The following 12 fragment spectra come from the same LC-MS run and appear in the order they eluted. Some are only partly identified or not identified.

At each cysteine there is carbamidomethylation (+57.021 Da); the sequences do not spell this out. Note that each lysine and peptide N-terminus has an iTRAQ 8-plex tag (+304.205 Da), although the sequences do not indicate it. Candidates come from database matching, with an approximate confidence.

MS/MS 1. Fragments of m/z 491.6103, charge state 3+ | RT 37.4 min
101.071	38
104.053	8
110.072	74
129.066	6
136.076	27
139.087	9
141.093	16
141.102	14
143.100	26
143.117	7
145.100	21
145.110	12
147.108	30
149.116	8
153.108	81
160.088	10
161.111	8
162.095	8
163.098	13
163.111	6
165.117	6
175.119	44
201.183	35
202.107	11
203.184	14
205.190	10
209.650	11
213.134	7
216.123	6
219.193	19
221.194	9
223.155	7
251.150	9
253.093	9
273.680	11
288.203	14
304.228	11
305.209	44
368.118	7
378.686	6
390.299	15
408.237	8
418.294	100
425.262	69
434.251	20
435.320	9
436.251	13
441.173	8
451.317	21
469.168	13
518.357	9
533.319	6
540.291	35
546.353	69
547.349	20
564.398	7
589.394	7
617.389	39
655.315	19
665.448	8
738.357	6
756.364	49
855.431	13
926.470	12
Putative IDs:
1) LQAVTDDHIR via the M+1 peak, 99%
PTMs: only the fixed ones
Formula: C56[13C]7H106N19[15N]O20
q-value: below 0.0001
From protein: Flavin reductase (NADPH) (BLVRB, P30043)
Protein's organism: Homo sapiens
Residues whose order the peaks leave open: none
Fragment matches:
101.071  Q immonium
110.072  H immonium
175.119  y1
213.134  y3++
223.155  internal HI-CO
251.150  internal HI
253.093  internal DH
288.203  y2
368.118  internal DDH
378.686  y6++
390.299  a1
408.237  y3-NH3
418.294  b1
425.262  y3
469.168  internal TDDH
518.357  a2
540.291  y4
546.353  b2
589.394  a3
617.389  b3
655.315  y5
738.357  y6-H2O
756.364  y6
855.431  y7
926.470  y8

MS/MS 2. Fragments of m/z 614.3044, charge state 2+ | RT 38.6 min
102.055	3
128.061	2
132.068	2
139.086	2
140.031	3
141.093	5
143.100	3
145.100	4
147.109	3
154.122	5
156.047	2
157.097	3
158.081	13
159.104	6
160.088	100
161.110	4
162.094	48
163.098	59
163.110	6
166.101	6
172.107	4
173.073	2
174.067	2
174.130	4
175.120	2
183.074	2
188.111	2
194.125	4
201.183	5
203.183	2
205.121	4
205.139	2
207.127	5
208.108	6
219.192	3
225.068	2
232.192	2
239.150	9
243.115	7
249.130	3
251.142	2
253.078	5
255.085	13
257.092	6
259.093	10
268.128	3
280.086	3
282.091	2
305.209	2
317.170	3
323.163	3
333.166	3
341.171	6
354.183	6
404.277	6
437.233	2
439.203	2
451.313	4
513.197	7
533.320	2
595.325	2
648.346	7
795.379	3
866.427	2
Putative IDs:
1) VEDM(+15.99)AELT, 55%
Fragment matches:
102.055  y1-H2O
305.209  tag ion
404.277  b1
533.320  b2
648.346  b3
795.379  b4

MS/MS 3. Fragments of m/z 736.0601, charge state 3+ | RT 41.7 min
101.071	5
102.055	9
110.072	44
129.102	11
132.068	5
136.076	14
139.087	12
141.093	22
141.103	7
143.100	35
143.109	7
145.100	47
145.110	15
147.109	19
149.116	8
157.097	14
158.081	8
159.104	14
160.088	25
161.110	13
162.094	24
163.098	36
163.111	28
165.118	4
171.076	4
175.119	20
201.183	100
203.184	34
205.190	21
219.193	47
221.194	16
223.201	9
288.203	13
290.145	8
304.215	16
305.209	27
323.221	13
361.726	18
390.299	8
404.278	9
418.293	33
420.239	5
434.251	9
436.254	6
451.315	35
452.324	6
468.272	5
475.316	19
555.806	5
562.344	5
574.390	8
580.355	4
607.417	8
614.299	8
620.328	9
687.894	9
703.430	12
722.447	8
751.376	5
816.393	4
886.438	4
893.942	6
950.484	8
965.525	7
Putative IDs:
1) LGVEFDETTADDRK via the M+2 peak, 99%
PTMs: only the fixed ones
Formula: C81[13C]14H154N24[15N]2O33
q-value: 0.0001
From protein: Fatty acid-binding protein, heart (FABP3, P05413)
Protein's organism: Homo sapiens
Residues whose order the peaks leave open: F5-D6, T8-D11
Fragment matches:
102.055  E immonium
304.215  y2++
361.726  y3++
390.299  a1
418.293  b1
451.315  y1
475.316  b2
555.806  y7++
574.390  b3
607.417  y2
620.328  y8++
703.430  b4
722.447  y3
751.376  y10++
893.942  y13++
965.525  b6

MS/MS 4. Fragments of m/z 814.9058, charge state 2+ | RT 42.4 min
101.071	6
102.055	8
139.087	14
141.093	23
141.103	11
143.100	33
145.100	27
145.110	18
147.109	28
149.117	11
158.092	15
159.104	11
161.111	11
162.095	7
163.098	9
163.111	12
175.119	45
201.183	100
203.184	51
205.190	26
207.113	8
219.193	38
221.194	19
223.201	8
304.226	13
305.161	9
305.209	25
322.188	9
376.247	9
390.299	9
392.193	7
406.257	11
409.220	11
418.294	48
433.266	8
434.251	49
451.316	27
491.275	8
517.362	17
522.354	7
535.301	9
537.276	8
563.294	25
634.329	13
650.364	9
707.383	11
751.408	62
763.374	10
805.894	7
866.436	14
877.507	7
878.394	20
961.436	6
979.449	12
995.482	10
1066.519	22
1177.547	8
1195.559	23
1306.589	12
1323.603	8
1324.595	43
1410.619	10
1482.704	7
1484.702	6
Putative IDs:
1) EEAEN(+0.98)TLQSFR, 99%
PTMs: deamidation on N5
Formula: C62[13C]7H109N18[15N]O26
Precursor mass error: -1.6 ppm
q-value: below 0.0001
From protein: Vimentin (VIM, P08670)
Protein's organism: Homo sapiens
Residues whose order the peaks leave open: none
Fragment matches:
101.071  Q immonium
102.055  E immonium
158.092  y1-NH3
175.119  y1
305.161  y2-NH3
322.188  y2
392.193  y3-NH3
406.257  a1
409.220  y3
434.251  b1
535.301  a2
537.276  y4
563.294  b2
634.329  b3
650.364  y5
751.408  y6
763.374  b4
805.894  p-H2O++
866.436  y7
878.394  b5
961.436  b6-H2O
979.449  b6
995.482  y8
1066.519  y9
1177.547  y10-H2O
1195.559  y10

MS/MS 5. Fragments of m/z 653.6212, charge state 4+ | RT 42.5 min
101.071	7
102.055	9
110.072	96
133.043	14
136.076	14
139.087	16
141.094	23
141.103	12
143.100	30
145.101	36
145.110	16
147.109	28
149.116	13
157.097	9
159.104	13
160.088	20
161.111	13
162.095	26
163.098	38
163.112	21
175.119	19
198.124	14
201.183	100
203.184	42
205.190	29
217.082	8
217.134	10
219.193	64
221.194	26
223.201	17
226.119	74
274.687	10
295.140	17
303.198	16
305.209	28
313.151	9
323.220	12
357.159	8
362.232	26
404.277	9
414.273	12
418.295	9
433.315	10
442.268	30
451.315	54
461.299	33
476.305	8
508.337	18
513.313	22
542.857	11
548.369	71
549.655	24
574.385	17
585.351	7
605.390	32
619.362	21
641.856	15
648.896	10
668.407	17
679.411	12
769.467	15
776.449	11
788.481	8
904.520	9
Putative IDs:
1) GVIVDKDFSHPQMPK via the M+1 peak, 95%
PTMs: only the fixed ones
Formula: C97[13C]21H192N29[15N]3O31S
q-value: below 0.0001
From protein: T-complex protein 1 subunit epsilon (CCT5, P48643)
Protein's organism: Homo sapiens
Residues whose order the peaks leave open: V4-D5, K6-D7, F8-H10, P11-Q12
Fragment matches:
101.071  Q immonium
110.072  H immonium
274.687  y2++
305.209  tag ion
357.159  internal PQM
362.232  b1
451.315  y1
461.299  b2
548.369  y2
574.385  b3
668.407  b7++
679.411  y3
776.449  b9-H2O++
788.481  b5
904.520  y5

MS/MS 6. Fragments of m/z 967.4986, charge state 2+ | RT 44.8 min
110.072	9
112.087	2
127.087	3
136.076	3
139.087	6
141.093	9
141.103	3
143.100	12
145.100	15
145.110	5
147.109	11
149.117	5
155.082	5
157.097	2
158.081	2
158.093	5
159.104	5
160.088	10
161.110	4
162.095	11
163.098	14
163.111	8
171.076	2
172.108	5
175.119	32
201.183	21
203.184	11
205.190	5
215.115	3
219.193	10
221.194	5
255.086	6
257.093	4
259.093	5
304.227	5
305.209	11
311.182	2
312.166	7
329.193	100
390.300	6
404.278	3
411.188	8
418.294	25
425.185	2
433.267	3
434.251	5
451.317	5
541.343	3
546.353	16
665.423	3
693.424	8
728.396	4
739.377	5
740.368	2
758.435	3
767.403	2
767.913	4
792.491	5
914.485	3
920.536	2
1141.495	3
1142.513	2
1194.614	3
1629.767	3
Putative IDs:
1) IQFVGACNPPTDPGR via the M+1 peak, 99%
PTMs: only the fixed ones
Formula: C77[13C]7H133N24[15N]O25S
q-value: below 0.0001
From protein: Cytoplasmic dynein 1 heavy chain 1 (DYNC1H1, Q14204)
Protein's organism: Homo sapiens
Residues whose order the peaks leave open: G5-A6, C7-N8, P9-D12, P13-G14
Fragment matches:
112.087  R-NH3 immonium
127.087  internal PG-CO
155.082  internal PG
157.097  internal VG
158.093  y1-NH3
175.119  y1
215.115  y2-NH3
305.209  tag ion
311.182  y3-H2O
312.166  y3-NH3
329.193  y3
390.300  a1
411.188  internal PPTD
418.294  b1
546.353  b2
665.423  a3
693.424  b3
739.377  y7
792.491  b4
920.536  b6
1141.495  y11
1194.614  b8

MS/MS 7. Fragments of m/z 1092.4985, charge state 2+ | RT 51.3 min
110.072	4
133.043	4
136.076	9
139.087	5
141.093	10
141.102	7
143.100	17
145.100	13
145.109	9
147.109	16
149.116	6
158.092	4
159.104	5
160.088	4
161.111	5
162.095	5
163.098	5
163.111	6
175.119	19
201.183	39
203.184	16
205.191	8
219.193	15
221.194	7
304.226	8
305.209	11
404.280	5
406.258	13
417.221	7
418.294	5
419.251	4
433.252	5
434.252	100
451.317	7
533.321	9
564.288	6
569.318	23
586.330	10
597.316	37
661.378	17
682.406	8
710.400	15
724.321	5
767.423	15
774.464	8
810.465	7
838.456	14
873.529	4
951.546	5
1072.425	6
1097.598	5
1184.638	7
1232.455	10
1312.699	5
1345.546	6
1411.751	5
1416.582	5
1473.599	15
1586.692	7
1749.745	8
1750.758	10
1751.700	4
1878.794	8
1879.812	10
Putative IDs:
1) EYLGAICSCTCFGGQR via the M+1 peak, 99%
PTMs: only the fixed ones
Formula: C84[13C]7H143N26[15N]O29S3
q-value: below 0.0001
From protein: Fibronectin (FN1, P02751)
Protein's organism: Homo sapiens
Residues whose order the peaks leave open: S8-T10, G13-Q15
Fragment matches:
133.043  C(cam) immonium
136.076  Y immonium
158.092  y1-NH3
175.119  y1
305.209  tag ion
406.258  a1
417.221  y4
434.252  b1
564.288  y5
569.318  a2
597.316  b2
682.406  a3
710.400  b3
724.321  y6
767.423  b4
810.465  a5
838.456  b5
951.546  b6
1072.425  y9
1232.455  y10
1345.546  y11
1416.582  y12
1473.599  y13
1586.692  y14
1749.745  y15
1750.758  y15 isotope

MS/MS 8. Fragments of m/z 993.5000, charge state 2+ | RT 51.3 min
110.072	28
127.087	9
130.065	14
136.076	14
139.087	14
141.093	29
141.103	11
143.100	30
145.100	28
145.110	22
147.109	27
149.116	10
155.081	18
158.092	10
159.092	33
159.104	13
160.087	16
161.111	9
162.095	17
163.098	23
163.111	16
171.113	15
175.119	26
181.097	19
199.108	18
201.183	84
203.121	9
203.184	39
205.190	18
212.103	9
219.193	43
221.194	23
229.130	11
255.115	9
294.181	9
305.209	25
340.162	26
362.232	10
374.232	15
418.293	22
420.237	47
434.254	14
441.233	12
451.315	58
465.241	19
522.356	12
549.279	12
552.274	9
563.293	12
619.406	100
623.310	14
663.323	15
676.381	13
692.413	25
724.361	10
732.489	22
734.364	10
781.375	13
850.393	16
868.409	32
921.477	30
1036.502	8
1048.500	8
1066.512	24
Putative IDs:
1) DENATLDGGDVLFTGR via the M+2 peak, 90%
PTMs: only the fixed ones
Formula: C77[13C]7H134N23[15N]O31
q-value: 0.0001
From protein: N(G),N(G)-dimethylarginine dimethylaminohydrolase 1 (DDAH1, O94760)
Protein's organism: Homo sapiens
Residues whose order the peaks leave open: T5-L6, G8-D10, V11-G15
Fragment matches:
158.092  y1-NH3
175.119  y1
305.209  tag ion
420.237  b1
549.279  b2
663.323  b3
692.413  y6
734.364  b4
921.477  y9
1036.502  y10

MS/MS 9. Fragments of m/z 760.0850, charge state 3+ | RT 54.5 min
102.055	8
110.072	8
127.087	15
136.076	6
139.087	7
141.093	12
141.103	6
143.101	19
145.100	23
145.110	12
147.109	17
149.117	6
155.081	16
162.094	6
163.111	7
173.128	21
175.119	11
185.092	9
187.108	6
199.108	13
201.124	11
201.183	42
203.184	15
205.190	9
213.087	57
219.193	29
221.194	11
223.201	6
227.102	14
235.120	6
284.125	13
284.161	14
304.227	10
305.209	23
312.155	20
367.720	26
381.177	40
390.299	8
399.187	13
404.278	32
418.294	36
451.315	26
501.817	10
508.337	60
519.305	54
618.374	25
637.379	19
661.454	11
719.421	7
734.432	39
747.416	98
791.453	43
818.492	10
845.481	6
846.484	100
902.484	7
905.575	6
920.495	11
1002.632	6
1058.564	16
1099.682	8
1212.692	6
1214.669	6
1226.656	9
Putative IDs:
1) VDVEVPDVSLEGPEGK via the M+1 peak, 99%
PTMs: only the fixed ones
Formula: C86[13C]14H165N23[15N]2O34
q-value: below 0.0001
From protein: Neuroblast differentiation-associated protein AHNAK (AHNAK, Q09666)
Protein's organism: Homo sapiens
Residues whose order the peaks leave open: P6-D7, V8-L10
Fragment matches:
102.055  E immonium
127.087  internal GP-CO
155.081  internal GP
173.128  internal SL-CO
185.092  internal PD-CO
187.108  internal VS
199.108  internal PE-CO
201.124  internal SL
213.087  internal PD
227.102  internal PE
284.125  internal EGP
305.209  tag ion
312.155  internal VPD
367.720  y4++
399.187  internal PDVS
404.278  b1
451.315  y1
508.337  y2
519.305  b2
618.374  b3
637.379  y3
719.421  a4
734.432  y4
747.416  b4
791.453  y5
818.492  a5
846.484  b5
902.484  y6-H2O
920.495  y6
1058.564  b7
1226.656  b9-H2O

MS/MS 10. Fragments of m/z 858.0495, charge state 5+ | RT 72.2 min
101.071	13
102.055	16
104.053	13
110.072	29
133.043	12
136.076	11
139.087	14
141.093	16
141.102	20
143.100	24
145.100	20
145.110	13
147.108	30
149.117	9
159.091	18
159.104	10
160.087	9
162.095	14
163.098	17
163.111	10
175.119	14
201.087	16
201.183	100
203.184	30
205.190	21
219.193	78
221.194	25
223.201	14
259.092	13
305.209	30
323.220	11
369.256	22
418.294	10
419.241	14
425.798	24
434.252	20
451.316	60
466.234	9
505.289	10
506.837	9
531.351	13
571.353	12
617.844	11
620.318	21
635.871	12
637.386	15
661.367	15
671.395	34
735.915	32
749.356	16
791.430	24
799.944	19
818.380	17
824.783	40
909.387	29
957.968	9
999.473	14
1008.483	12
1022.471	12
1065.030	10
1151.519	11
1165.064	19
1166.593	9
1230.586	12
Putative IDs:
1) EADECIESEDKTLAEMLLQEAEEEKK via the M+2 peak, 98%
PTMs: only the fixed ones
Formula: C154[13C]28H303N43[15N]4O65S2
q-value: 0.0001
From protein: Olfactomedin-like protein 1 (OLFML1, Q6UWY5)
Protein's organism: Homo sapiens
Residues whose order the peaks leave open: S8-K11, A14-E15, E24-K25
Fragment matches:
101.071  Q immonium
102.055  E immonium
104.053  M immonium
133.043  C(cam) immonium
305.209  tag ion
434.252  b1
451.316  y1
505.289  b2
506.837  y3++
571.353  y4++
620.318  b3
635.871  y5++
671.395  y6++
735.915  y7++
749.356  b4
791.430  y8-NH3++
799.944  y8++
909.387  b5
957.968  b11++
999.473  b12-H2O++
1008.483  b12++
1022.471  b6
1065.030  b13++
1151.519  b7
1165.064  b15++
1230.586  b16++

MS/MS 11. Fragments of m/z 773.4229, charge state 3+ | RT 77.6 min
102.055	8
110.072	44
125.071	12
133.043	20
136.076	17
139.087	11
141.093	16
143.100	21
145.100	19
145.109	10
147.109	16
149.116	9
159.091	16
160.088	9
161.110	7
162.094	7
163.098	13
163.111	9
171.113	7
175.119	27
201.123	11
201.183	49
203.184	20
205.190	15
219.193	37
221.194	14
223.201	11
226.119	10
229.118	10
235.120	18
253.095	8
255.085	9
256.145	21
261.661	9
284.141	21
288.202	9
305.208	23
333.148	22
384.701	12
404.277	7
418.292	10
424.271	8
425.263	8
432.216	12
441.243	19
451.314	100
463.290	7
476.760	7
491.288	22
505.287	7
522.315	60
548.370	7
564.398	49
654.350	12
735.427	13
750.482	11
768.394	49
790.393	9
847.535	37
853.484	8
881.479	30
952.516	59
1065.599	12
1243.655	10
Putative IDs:
1) WYNLAIGSTCPWLK via the M+1 peak, 99%
PTMs: only the fixed ones
Formula: C95[13C]14H165N25[15N]2O26S
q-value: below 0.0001
From protein: Protein AMBP (AMBP, P02760)
Protein's organism: Homo sapiens
Residues whose order the peaks leave open: G7-C10
Fragment matches:
133.043  C(cam) immonium
136.076  Y immonium
159.091  W immonium
424.271  y4++
451.314  y1
463.290  a1
491.288  b1
564.398  y2
654.350  b2
750.482  y3
768.394  b3
847.535  y4
853.484  a4
881.479  b4
952.516  b5
1065.599  b6

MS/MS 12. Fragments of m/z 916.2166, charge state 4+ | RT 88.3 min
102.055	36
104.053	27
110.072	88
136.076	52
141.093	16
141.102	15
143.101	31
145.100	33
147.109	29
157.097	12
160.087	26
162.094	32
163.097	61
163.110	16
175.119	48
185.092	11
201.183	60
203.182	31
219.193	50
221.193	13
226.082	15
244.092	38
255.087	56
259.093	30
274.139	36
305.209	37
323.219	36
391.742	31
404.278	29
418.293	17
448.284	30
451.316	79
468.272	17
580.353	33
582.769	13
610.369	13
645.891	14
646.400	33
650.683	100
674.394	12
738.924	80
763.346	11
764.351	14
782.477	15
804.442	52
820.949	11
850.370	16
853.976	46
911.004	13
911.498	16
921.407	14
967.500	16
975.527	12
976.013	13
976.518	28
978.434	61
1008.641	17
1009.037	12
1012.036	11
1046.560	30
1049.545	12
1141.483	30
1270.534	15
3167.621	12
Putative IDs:
1) VLGAHILGPGAGEMVNEAALALEYGASCEDIAR via the M+3 peak, 95%
PTMs: only the fixed ones
Formula: C151[13C]7H256N43[15N]O51S2
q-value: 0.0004
From protein: Dihydrolipoyl dehydrogenase, mitochondrial (DLD, P09622)
Protein's organism: Homo sapiens
Residues whose order the peaks leave open: L2-H5, G8-G10, L20-L22, C28-A32
Fragment matches:
102.055  E immonium
104.053  M immonium
110.072  H immonium
136.076  Y immonium
175.119  y1
226.082  internal NE-H2O
244.092  internal NE
305.209  tag ion
391.742  b5++
404.278  b1
448.284  b6++
610.369  b10++
645.891  b11++
674.394  b12++
738.924  b13++
763.346  y6
764.351  y6 isotope
782.477  b5
804.442  b14++
850.370  y7
853.976  b15++
911.004  b16++
911.498  b16++ isotope
921.407  y8
975.527  b17++
978.434  y9
1008.641  b7
1046.560  b19++
1141.483  y10
1270.534  y11
3167.621  b29-H2O

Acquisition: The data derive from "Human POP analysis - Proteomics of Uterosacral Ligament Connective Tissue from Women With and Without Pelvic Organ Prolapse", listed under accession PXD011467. Sample source (organism): Homo sapiens. Sample conditions: material: uterosacral ligament connective tissue. Digestion: trypsin. Mass spectrometer used: Q Exactive.